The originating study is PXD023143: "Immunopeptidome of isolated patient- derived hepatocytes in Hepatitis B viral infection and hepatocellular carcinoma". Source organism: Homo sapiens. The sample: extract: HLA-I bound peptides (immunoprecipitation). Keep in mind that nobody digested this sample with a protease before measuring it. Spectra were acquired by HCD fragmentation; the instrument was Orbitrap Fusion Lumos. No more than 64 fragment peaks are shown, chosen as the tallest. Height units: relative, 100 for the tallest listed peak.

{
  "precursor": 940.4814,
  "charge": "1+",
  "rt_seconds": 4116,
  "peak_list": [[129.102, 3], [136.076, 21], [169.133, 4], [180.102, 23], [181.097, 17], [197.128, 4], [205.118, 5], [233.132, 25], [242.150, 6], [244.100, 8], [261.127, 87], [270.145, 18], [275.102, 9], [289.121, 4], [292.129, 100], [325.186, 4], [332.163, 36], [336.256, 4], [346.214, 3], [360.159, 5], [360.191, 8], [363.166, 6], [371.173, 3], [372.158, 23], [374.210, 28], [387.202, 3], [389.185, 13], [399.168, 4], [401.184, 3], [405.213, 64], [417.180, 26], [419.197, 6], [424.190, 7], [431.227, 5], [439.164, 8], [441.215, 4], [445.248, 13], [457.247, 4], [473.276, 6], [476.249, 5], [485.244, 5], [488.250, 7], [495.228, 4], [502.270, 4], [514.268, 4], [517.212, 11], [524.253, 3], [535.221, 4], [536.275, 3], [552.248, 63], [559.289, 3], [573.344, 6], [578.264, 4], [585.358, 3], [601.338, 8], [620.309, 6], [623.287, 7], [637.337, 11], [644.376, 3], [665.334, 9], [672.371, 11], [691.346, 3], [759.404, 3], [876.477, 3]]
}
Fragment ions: 136.076 is Y immonium | 205.118 is y2 | 292.129 is b2 | 332.163 is M[Oxidation]IA internal | 374.210 is IM[Oxidation]I internal | 389.185 is QIM[Oxidation] internal | 405.213 is b3 | 419.197 is M[Oxidation]IAS internal | 445.248 is IM[Oxidation]IA internal | 488.250 is b4-CH4SO | 502.270 is QIM[Oxidation]I internal | 524.253 is a4 | 535.221 is b4-NH3 | 536.275 is y5 | 552.248 is b4 | 585.358 is y6-CH4SO | 601.338 is b5-CH4SO | 637.337 is a5 | 665.334 is b5 | 672.371 is b6-CH4SO | 759.404 is y7-H2O | 876.477 is prec-CH4SO
Match: YQIM[Oxidation]IASV - 99%
Elemental formula: C42H69N9O13S
Monoisotopic mass: 939.4736 Da
Matched intensity: 51%
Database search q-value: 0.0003
Source protein: Receptor-type tyrosine-protein phosphatase beta (PTPRB, P23467)
Protein positions: 972-979
Taxon: Homo sapiens